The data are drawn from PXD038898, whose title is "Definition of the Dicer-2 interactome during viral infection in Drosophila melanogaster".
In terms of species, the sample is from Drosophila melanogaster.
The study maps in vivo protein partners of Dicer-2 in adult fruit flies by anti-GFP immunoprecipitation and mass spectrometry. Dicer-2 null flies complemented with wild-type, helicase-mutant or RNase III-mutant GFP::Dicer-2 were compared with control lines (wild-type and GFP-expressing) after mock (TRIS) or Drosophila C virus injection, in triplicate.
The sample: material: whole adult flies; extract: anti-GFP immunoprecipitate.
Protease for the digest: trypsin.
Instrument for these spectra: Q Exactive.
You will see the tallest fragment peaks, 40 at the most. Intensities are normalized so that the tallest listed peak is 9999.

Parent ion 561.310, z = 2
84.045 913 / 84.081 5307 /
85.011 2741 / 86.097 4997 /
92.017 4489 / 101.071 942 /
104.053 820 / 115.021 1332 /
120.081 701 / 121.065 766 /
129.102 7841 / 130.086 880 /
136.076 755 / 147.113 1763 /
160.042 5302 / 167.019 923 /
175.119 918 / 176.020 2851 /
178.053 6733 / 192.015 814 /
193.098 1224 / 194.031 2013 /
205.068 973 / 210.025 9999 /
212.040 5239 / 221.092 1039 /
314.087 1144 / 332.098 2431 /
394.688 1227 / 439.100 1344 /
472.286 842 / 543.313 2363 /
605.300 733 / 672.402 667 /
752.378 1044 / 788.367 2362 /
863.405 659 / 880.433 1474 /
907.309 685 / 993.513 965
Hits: {"KLQFAQQMK": "near certain"}
Elemental formula: C50H84N14O13S; Theoretical neutral mass: 1120.6063 Da; Explained intensity: 32%; Backbone bonds with an ion: 5 of 8; Observed mass: 1120.605 Da; Residues whose order the peaks leave open: A5-M8
Annotation: {"imm(Q-NH3)": 84.045, "imm(K-NH3)": 84.081, "imm(L/I)": 86.097, "imm(Q)": 101.071, "imm(M)": 104.053, "imm(F)": 120.081, "y1-H2O": 129.102, "y1-NH3": 130.086, "y1": 147.113, "y5": 605.300, "y6": 752.378, "y7-NH3": 863.405, "y7": 880.433, "y8": 993.513}